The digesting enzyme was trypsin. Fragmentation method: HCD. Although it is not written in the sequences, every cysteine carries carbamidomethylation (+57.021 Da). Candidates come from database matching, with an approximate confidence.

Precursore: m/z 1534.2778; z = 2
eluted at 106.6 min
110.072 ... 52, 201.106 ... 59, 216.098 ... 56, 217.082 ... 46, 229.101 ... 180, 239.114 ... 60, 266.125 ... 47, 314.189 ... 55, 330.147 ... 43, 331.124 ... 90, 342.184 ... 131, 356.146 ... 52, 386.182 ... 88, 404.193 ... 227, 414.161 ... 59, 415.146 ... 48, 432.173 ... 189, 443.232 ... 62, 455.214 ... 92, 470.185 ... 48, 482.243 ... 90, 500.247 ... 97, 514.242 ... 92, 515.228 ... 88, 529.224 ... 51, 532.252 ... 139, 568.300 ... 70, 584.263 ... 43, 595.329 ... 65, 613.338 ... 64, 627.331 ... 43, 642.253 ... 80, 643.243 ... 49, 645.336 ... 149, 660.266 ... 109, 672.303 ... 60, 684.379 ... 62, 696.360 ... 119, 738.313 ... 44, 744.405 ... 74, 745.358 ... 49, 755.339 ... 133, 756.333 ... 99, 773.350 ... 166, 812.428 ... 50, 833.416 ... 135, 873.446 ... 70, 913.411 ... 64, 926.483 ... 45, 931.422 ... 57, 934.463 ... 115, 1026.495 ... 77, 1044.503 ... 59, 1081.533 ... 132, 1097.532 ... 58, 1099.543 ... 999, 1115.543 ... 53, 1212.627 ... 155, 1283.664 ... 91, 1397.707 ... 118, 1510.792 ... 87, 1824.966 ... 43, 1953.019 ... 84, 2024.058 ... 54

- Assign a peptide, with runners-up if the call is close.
  1. TNDTPMIGTLAGANSLLNALPEEVIQHTF 99%

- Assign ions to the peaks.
  y3 +HTF = 404.193 | y4 +Q = 532.252 | y5 +I = 645.336 | y6 +V = 744.405 | y7 +E = 873.446 | y9 +PE = 1099.543 | y10 +L = 1212.627 | y11 +A = 1283.664 | y12 +N = 1397.707 | y13 +L = 1510.792 | y16 +NSL = 1824.966 | y18 +GA = 1953.019 | y19 +A = 2024.058 | b2 +TN = 216.098 | b3 +D = 331.124 | b4 +T = 432.173 | b5 +P = 529.224 | b6 +M = 660.266 | b7 +I = 773.350 | b9 +GT = 931.422 | b10 +L = 1044.503 | b11 +A = 1115.543 | y3-H2O = 386.182 | y4-H2O = 514.242 | y4-NH3 = 515.228 | y5-H2O = 627.331 | y9-H2O = 1081.533 | b4-H2O = 414.161 | b4-NH3 = 415.146 | b6-H2O = 642.253 | b6-NH3 = 643.243 | b7-H2O = 755.339 | b9-H2O = 913.411 | b10-H2O = 1026.495 | b11-H2O = 1097.532 | a7 = 745.358 | internal PM-CO = 201.106 | internal DT = 217.082 | internal PM = 229.101 | internal HT = 239.114 | internal QH = 266.125 | internal TPM = 330.147 | internal PMI = 342.184 | internal PEE = 356.146 | internal TPMI = 443.232 | internal PEEV = 455.214 | internal PEEVI = 568.300 | internal PMIGTL = 613.338 | internal PEEVIQ = 696.360 | imm(H) = 110.072

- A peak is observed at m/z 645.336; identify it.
  m/z 645.336 represents y5, namely the last 5 residues (IQHTF), charge 1+.

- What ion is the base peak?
  For m/z 1099.543, the assignment is y9: the last 9 residues (PEEVIQHTF), charge 1+.

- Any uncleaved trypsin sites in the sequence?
  No, none.